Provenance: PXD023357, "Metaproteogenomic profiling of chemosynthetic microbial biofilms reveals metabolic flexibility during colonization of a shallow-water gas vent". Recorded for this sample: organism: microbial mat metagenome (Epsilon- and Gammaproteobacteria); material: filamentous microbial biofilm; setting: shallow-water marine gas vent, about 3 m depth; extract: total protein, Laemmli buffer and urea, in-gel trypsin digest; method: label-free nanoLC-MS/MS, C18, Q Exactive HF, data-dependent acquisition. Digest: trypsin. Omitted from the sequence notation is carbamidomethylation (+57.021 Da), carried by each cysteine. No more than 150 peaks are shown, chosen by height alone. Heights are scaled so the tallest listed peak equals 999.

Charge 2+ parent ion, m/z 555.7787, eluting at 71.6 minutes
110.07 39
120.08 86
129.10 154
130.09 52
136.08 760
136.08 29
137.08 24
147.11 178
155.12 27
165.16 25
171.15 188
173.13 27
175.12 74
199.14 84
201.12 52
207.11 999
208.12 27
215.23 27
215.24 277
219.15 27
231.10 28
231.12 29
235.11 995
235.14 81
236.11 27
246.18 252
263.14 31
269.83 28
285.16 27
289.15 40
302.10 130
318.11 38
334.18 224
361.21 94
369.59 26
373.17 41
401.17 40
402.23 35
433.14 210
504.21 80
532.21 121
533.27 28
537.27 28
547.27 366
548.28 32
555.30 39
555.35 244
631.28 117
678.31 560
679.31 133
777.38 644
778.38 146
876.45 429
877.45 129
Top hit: AYVVMGEDVK (almost certain, 99%)
Calculated monoisotopic mass: 1109.5427 Da; Matched intensity: 82%; Backbone bonds with an ion: 7 of 9; Precursor neutral mass: 1109.543 Da
Annotation: 207.11 is a2, 235.11 is b2, 136.08 is imm Y, 777.38 is y7, 678.31 is y6, 876.45 is y8, 547.27 is y5, 246.18 is y2, 334.18 is b3, 433.14 is MGED internal, 171.15 is VV-CO internal, 147.11 is y1, 129.10 is y1-H2O, 778.38 is y7 M+1, 679.31 is y6 M+1, 302.10 is GED internal, 877.45 is y8 M+1, 361.21 is y3, 199.14 is VV internal, 235.14 is YV-CO internal, 130.09 is y1-NH3, 401.17 is GEDV internal, 318.11 is MGE internal, 548.28 is y5 M+1, 263.14 is YV internal, 231.12 is VM internal, 208.12 is a2 M+1, 236.11 is b2 M+1, 137.08 is imm Y M+1